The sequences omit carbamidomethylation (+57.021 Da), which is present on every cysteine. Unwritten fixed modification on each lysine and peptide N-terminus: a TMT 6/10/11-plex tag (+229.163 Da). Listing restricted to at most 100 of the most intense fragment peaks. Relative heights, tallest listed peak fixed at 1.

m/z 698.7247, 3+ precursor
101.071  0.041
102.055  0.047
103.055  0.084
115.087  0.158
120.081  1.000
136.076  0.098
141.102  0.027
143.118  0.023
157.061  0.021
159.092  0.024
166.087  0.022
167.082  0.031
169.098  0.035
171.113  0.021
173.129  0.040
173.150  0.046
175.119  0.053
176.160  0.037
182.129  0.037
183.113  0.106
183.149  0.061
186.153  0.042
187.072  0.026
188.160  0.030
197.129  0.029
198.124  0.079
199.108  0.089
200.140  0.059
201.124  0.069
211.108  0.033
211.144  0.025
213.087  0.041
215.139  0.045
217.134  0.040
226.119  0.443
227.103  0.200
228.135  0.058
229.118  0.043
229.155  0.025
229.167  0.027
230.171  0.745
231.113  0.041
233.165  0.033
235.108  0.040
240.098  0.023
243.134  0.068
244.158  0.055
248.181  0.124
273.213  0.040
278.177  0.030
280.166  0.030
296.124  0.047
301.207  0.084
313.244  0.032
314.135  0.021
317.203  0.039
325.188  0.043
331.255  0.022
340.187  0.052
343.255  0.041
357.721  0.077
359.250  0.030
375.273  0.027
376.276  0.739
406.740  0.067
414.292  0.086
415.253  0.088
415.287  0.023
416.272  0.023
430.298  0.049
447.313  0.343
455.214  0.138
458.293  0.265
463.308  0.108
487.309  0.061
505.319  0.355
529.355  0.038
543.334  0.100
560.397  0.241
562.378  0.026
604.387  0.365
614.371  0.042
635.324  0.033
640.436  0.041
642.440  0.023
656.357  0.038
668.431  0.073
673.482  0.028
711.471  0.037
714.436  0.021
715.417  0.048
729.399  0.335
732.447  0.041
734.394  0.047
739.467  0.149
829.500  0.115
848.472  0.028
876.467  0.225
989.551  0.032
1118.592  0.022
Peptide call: ALEADFIEFPQVEK, probability 0.99
Modifications: only the fixed ones | Chemical formula: C92[13C]8H154N18[15N]2O28 | Error: +3.4 ppm | Precursor neutral mass: 2093.152 Da
Peak labels: 101.071 is Q immonium, 102.055 is E immonium, 120.081 is F immonium, 187.072 is internal AD, 198.124 is internal PQ-CO, 200.140 is internal QV-CO, 201.124 is internal VE-CO, 211.108 is internal VE-H2O, 215.139 is internal LE-CO, 226.119 is internal PQ, 228.135 is internal QV, 229.118 is internal VE, 230.171 is cleaved tag, 243.134 is internal LE, 244.158 is y2-H2O++, 273.213 is a1+, 301.207 is b1+, 325.188 is internal PQV, 357.721 is y4-H2O++, 359.250 is y1-NH3+, 376.276 is y1+, 406.740 is y5-NH3++, 414.292 is b2+, 415.253 is y5++, 487.309 is y2-H2O+, 505.319 is y2+, 543.334 is b3+, 604.387 is y3+, 614.371 is b4+, 714.436 is y4-H2O+, 715.417 is y4-NH3+, 729.399 is b5+, 732.447 is y4+, 829.500 is y5+, 848.472 is a6+, 876.467 is b6+, 989.551 is b7+, 1118.592 is b8+

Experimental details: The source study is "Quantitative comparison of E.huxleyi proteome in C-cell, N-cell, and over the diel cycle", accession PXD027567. The sample was prepared from Emiliania huxleyi. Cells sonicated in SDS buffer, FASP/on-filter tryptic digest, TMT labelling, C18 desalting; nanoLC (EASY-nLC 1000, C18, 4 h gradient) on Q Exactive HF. Cleaved with trypsin. Which instrument and fragmentation? Q Exactive HF and HCD.